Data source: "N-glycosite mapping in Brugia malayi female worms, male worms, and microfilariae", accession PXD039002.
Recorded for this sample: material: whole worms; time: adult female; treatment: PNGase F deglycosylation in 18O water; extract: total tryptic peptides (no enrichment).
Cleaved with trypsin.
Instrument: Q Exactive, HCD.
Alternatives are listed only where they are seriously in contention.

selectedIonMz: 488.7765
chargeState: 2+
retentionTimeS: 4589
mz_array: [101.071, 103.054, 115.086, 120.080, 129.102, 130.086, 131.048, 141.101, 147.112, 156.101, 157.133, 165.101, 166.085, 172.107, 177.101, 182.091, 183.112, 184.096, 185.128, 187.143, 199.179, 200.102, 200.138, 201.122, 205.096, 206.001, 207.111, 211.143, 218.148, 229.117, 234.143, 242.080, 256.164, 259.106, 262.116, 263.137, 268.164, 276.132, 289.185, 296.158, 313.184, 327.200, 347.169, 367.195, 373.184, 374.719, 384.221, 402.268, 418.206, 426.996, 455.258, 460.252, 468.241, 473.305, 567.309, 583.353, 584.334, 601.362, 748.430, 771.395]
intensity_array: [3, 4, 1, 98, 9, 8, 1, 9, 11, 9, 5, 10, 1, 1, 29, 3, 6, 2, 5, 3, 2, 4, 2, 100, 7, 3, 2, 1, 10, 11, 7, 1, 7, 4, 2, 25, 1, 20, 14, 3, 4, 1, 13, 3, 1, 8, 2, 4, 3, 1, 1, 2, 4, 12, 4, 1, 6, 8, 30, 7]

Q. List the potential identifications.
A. DIFQAIAAK
Posterior probability: 0.99

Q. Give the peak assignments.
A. a2 201.122, imm. F 120.080, y7 748.430, int(FQ) 276.132, y3 289.185, int(FQA) 347.169, y5 473.305, y1 147.112, b2 229.117, y2 218.148, y1-H2O 129.102, y1-NH3 130.086, y7++ 374.719, y6 601.362, int(AIA) 256.164, y6-NH3 584.334, int(AI) 185.128, int(AI-CO) 157.133, y4 402.268, int(QAI) 313.184, int(QA) 200.102, imm. Q 101.071, y2-H2O 200.138, int(IFQA) 460.252, int(QAIA) 384.221, int(QA-CO) 172.107, int(AIAA) 327.200
Apparently also in the isolation window: GFGFVSFSK (2+), giving b2 205.096, y2 234.143, b3 262.116, y4 468.241, y5 567.309, y7 771.395